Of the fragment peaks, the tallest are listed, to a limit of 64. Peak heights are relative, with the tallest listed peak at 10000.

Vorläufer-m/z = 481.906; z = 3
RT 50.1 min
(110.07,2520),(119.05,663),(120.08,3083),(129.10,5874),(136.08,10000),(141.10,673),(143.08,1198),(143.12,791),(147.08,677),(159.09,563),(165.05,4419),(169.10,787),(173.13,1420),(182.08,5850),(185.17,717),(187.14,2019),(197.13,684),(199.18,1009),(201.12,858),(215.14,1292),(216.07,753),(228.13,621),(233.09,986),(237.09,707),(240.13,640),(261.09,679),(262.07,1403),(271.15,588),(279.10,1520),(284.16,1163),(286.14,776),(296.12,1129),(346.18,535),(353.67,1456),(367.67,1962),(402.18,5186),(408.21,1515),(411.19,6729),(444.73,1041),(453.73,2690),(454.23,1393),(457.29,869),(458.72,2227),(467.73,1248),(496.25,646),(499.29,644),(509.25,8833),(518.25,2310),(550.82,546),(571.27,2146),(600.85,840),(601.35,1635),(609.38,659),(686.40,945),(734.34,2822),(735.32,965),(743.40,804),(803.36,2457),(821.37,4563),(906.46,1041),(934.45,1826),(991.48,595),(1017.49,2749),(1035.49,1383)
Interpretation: NRHYYSITINY
Probability: 0.99
Alternatives: none in contention
Molecular formula: C66H94N18O19 | Calculated monoisotopic mass: 1442.6943 Da | Intensity explained: 65% | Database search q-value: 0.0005 | Protein's organism: Homo sapiens | Measured neutral mass: 1442.696 Da | Order taken from the database: N1-R2
Ion assignments: 110.07 Imm-H | 136.08 Imm-Y | 173.13 int. SI-CO | 182.08 y1 | 187.14 int. IT-CO | 197.13 int. IT-H2O | 201.12 int. SI | 215.14 int. IT | 228.13 int. IN | 271.15 b2 | 279.10 y2-NH3 | 286.14 b4 2+ | 296.12 y2 | 367.67 b5 2+ | 402.18 b6-H2O 2+ | 408.21 b3 | 411.19 b6 2+ | 458.72 b7-H2O 2+ | 467.73 b7 2+ | 509.25 b8-H2O 2+ | 518.25 b8 2+ | 571.27 b4 | 734.34 b5 | 803.36 b6-H2O | 821.37 b6 | 906.46 a7 | 934.45 b7 | 1017.49 b8-H2O | 1035.49 b8

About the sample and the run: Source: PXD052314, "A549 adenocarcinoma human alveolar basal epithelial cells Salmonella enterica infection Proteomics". Species listed for the study: Escherichia coli and Homo sapiens. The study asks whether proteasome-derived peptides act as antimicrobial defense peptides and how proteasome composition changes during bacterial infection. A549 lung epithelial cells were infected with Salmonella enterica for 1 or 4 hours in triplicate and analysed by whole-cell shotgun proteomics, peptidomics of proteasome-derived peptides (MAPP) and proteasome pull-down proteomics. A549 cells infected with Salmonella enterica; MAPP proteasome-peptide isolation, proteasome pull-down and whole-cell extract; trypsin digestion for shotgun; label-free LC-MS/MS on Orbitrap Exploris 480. Experimental condition: strain: A549; material: cells. Keep in mind that nobody digested this sample with a protease before measuring it. Instrument: Orbitrap Exploris 480 (fragmentation by HCD).